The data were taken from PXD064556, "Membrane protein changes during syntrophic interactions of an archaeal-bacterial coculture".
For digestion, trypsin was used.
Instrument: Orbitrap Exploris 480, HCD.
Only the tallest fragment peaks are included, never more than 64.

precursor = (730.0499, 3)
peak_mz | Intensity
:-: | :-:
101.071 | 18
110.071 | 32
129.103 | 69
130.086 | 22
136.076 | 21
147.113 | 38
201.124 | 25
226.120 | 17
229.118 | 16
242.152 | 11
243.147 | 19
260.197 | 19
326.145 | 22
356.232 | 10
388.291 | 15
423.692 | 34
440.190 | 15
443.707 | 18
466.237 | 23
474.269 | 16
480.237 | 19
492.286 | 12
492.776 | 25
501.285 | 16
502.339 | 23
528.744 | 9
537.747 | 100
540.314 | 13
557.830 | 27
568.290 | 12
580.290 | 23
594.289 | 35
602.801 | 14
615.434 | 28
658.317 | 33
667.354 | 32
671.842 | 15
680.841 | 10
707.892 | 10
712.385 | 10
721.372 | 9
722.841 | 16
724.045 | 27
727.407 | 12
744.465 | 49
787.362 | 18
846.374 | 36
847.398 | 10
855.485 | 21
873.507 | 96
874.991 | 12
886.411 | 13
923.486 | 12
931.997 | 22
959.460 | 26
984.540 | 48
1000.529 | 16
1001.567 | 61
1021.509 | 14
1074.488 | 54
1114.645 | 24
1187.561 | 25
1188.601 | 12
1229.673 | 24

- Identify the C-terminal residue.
  Lysine, i.e. K.

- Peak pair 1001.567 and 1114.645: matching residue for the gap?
  The gap equals 113.078 and corresponds to leucine or isoleucine (L/I), which has a residue mass of 113.084.

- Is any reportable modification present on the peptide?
  None to report.

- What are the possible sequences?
  STHNKYDIDLQEELNKIK [very high, 99%]

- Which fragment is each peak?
  537.747 [b9^2] | 873.507 [y7] | 129.103 [y1-18] | 1001.567 [y8] | 1074.488 [b9] | 744.465 [y6] | 984.540 [y8-17] | 147.113 [y1] | 846.374 [b7] | 594.289 [b10^2] | 423.692 [b7^2] | 658.317 [b11^2] | 110.071 [immonium H] | 667.354 [y16^3] | 557.830 [y9^2] | 724.045 [p-18^3] | 959.460 [b8] | 201.124 [int. DI-28] | 492.776 [y8-17^2] | 1187.561 [b10] | 1229.673 [y10] | 1114.645 [y9] | 502.339 [y4] | 326.145 [b3] | 931.997 [y15^2] | 130.086 [y1-17] | 136.076 [immonium Y] | 855.485 [y7-18] | 480.237 [b8^2] | 243.147 [int. NK] | 260.197 [y2] | 101.071 [immonium Q] | 787.362 [b13^2] | 722.841 [b12^2] | 501.285 [y8^2] | 229.118 [int. DI] | 1000.529 [y16^2] | 440.190 [b4] | 388.291 [y3] | 1021.509 [b17^2] | 923.486 [y15-17^2] | 492.286 [y8-18^2] | 568.290 [b5] | 242.152 [int. LQ] | 356.232 [int. LNK] | 528.744 [b9-18^2]